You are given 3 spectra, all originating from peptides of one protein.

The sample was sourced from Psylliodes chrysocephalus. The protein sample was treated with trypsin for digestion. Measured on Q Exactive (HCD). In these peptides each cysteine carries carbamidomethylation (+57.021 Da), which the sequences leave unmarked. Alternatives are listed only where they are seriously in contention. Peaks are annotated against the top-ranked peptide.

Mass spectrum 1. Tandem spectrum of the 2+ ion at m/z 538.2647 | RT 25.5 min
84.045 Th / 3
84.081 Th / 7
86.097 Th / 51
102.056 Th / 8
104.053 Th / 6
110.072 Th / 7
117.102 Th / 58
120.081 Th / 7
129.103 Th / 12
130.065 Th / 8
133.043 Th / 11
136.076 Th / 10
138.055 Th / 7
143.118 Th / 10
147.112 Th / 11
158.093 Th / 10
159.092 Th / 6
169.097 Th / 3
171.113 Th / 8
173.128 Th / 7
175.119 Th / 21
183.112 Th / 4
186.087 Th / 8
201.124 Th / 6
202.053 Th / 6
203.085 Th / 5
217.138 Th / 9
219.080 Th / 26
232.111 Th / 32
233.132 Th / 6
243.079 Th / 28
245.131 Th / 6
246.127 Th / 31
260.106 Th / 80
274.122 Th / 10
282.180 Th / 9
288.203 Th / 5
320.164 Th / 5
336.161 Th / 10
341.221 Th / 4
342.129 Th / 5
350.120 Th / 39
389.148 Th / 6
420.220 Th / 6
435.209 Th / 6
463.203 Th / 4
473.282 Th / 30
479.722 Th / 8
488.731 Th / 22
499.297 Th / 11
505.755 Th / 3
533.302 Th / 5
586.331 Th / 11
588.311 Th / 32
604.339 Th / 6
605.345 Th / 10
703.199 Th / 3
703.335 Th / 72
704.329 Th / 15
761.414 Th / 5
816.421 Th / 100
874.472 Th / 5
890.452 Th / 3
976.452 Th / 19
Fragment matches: y1 175.119, y2 288.203, y4 473.282, y5 588.311, y6 703.335, y7 816.421, y8 976.452, y8++ 488.731, b2 260.106, y1-NH3 158.093, y8-H2O++ 479.722, a2 232.111, internal-GQ 186.087, internal-CL-CO 246.127, internal-CL 274.122, internal-CLD 389.148, imm. Q-NH3 84.045, imm. L/I 86.097, imm. C(cam) 133.043
Suggested sequence: VCLDDGQLR
Certainty: 99%

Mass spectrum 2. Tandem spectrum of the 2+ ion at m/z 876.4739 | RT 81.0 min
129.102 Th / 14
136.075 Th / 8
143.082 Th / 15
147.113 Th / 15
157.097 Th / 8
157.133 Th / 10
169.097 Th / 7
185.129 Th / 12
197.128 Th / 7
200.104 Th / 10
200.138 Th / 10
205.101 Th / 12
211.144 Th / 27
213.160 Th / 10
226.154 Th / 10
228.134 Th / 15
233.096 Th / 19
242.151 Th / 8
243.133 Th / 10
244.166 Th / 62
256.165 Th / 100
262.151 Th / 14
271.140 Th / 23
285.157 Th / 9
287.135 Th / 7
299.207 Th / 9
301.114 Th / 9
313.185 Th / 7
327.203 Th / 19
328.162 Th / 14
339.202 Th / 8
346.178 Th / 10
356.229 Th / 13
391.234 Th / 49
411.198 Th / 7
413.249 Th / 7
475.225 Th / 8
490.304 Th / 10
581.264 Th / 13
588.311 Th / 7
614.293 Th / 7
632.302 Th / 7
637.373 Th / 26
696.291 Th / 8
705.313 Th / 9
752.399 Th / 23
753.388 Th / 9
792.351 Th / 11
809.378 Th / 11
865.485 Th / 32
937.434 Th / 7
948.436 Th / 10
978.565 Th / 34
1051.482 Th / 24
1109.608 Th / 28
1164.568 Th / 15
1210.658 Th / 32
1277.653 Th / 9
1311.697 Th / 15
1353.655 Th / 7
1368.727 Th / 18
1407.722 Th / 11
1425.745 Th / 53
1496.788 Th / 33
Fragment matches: y1 147.113, y2 244.166, y3 391.234, y4 490.304, y5 637.373, y6 752.399, y7 865.485, y8 978.565, y9 1109.608, y10 1210.658, y11 1311.697, y12 1368.727, y13 1425.745, y14 1496.788, b2 143.082, b3 256.165, b4 327.203, y1-H2O 129.102, y2-H2O 226.154, a4 299.207, internal-AI-CO 157.133, internal-AI 185.129, internal-TM-CO 205.101, internal-TM 233.096, internal-IAG 242.151, internal-AGGT 287.135, internal-TMI 346.178
Suggested sequence: AAIAGGTTMIIDFVFPK
Certainty: 99%

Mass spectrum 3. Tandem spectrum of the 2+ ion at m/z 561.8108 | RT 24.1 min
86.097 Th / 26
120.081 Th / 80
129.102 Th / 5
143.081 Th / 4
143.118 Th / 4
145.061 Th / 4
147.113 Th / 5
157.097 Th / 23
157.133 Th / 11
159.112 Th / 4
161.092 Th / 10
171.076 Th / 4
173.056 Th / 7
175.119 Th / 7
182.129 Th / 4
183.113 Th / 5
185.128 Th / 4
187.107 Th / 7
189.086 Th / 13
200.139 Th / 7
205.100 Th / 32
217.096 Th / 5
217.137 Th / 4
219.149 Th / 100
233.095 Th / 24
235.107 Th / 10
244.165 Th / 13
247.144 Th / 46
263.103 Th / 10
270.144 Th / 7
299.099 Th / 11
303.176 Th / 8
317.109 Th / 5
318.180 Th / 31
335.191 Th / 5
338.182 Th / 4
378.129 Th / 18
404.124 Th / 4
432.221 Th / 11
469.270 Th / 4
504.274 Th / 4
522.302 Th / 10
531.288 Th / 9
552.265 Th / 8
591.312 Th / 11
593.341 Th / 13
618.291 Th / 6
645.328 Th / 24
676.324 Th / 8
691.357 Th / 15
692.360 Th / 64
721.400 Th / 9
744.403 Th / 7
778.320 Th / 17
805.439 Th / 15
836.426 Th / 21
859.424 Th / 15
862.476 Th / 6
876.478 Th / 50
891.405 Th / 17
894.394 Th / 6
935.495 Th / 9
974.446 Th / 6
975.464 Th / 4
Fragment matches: y1 147.113, y5 504.274, y6 591.312, y7 692.360, y8 805.439, y9 876.478, b2 247.144, b3 318.180, y1-H2O 129.102, y2-H2O 200.139, a2 219.149, internal-AA 143.081, internal-AI-CO 157.133, internal-AI 185.128, imm. L/I 86.097, imm. F 120.081
Suggested sequence: FVAITSTNAAK
Certainty: 99%
Further peaks fit a co-eluting peptide: TSVDQAALYR (2+, m/z 562.29): y1 175.119, b2 189.086, y2 338.182, y4 522.302, y5 593.341, y6 721.400, y7 836.426, y8 935.495

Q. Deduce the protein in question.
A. dihydropyrimidinase (PSYICH_LOCUS6754, A0A9P0CP27).

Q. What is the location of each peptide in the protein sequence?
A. AAIAGGTTMIIDFVFPK (136-152), FVAITSTNAAK (418-428), VCLDDGQLR (490-498).

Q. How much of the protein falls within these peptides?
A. covered=37; length=611 residues; coverage=6%